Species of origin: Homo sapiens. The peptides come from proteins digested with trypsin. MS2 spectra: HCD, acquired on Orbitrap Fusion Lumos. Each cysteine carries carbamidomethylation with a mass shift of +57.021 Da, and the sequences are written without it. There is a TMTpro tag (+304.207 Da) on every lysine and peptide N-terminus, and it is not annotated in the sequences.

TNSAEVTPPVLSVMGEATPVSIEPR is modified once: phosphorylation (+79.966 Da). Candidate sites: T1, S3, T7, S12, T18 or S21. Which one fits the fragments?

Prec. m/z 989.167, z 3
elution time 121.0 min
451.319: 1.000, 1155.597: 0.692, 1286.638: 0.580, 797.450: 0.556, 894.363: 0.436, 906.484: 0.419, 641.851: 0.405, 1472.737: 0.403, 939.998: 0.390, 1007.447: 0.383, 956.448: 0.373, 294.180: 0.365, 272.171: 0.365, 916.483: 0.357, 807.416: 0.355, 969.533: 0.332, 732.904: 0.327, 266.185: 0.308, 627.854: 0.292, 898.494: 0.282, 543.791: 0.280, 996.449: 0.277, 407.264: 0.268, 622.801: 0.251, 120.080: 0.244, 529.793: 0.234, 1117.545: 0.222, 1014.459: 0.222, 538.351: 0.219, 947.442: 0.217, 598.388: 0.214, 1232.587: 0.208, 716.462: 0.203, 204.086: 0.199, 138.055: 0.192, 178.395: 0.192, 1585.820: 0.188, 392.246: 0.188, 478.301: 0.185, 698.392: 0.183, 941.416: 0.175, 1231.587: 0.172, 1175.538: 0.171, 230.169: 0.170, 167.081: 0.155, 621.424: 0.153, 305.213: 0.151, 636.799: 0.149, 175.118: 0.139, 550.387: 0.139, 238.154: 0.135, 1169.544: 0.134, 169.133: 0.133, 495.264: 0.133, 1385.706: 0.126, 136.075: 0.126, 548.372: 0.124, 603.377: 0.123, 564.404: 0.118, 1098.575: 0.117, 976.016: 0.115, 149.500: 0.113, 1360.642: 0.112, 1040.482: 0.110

The site is T7, that is, TNSAEVT[Phospho]PPVLSVMGEATPVSIEPR. b5 at 807.416 and b6 at 906.484 will fit T7 but will not fit S3. Fits T7, not S12: y18 2+ at 939.998, y14 at 1472.737 and y15 at 1585.820. The observation of b5 at 807.416 and b6 at 906.484 is consistent with T7 and inconsistent with T1.

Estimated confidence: 99%
Fragment assignments:
y11	1155.60
y12	1286.64
y7	797.45
b6	906.48
y14	1472.74
y18 2+	940.00
int(PPV)	294.18
y2	272.17
b5	807.42
y9	969.53
y8	898.49
int(PPVL)	407.26
y15	1585.82
tag ion	305.21
y1	175.12
y13	1385.71
y10	1098.58